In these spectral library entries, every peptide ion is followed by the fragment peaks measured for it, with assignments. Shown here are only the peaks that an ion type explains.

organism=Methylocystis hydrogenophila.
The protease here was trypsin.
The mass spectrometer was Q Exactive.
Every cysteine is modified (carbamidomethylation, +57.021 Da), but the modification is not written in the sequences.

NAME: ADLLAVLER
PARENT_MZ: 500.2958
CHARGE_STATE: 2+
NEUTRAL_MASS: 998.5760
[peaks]
[72.082:3] (V immonium)
[86.097:100] (L/I immonium)
[159.077:2] (a2+)
[175.120:10] (y1+)
[187.072:7] (b2+)
[199.181:9] (LL-CO internal)
[227.176:5] (LL internal)
[272.160:2] (a3+)
[298.212:2] (LLA internal)
[300.156:16] (b3+)
[304.160:2] (y2+)
[413.241:2] (b4+)
[417.245:12] (y3+)
[516.315:16] (y4+)
[587.352:54] (y5+)
[700.434:29] (y6+)
[813.517:8] (y7+)
How sure: 0.99

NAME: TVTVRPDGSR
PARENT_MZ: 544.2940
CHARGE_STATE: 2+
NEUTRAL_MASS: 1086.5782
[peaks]
[88.040:3] (D immonium)
[112.087:7] (R-NH3 immonium)
[145.061:3] (GS internal)
[158.093:6] (y1-NH3+)
[173.129:69] (a2+)
[175.119:36] (y1+)
[201.123:31] (b2+)
[245.124:7] (y2-NH3+)
[284.161:5] (b3-H2O+)
[302.171:7] (b3+)
[319.172:100] (y3+)
[376.701:3] (b7-NH3++)
[383.228:5] (b4-H2O+)
[434.199:10] (y4+)
[435.726:7] (y8-NH3++)
[444.239:10] (y8++)
[531.251:28] (y5+)
[535.294:33] (parent-H2O++)
[535.787:13] (parent-NH3++)
[557.345:11] (b5+)
[654.394:5] (b6+)
[670.327:9] (y6-NH3+)
[752.392:12] (b7-NH3+)
[769.418:79] (b7+)
[870.443:35] (y8-NH3+)
How sure: 0.99

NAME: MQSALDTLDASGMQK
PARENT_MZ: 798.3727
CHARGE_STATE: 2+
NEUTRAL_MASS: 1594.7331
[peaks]
[129.102:15] (y1-H2O+)
[147.112:13] (y1+)
[159.076:9] (SA internal)
[185.128:4] (AL internal)
[216.097:11] (QS internal)
[232.111:4] (a2+)
[243.080:31] (b2-NH3+)
[254.149:8] (SAL-H2O internal)
[258.144:9] (y2-NH3+)
[260.107:88] (b2+)
[269.123:5] (QSA-H2O internal)
[272.160:4] (SAL internal)
[275.169:9] (y2+)
[287.134:8] (QSA internal)
[329.129:17] (b3-H2O+)
[347.138:30] (b3+)
[400.163:22] (b4-H2O+)
[401.153:7] (b4-NH3+)
[406.208:8] (y3+)
[418.174:13] (b4+)
[463.235:18] (y4+)
[531.261:4] (b5+)
[550.267:27] (y5+)
[621.302:40] (y6+)
[723.843:12] (y14-H2O++)
[736.328:38] (y7+)
[849.416:28] (y8+)
[950.462:42] (y9+)
[1047.475:9] (y10-H2O+)
[1065.488:81] (y10+)
[1178.572:45] (y11+)
[1249.605:31] (y12+)
[1318.619:12] (y13-H2O+)
[1336.641:100] (y13+)
[1447.670:4] (y14-NH3+)
How sure: 0.99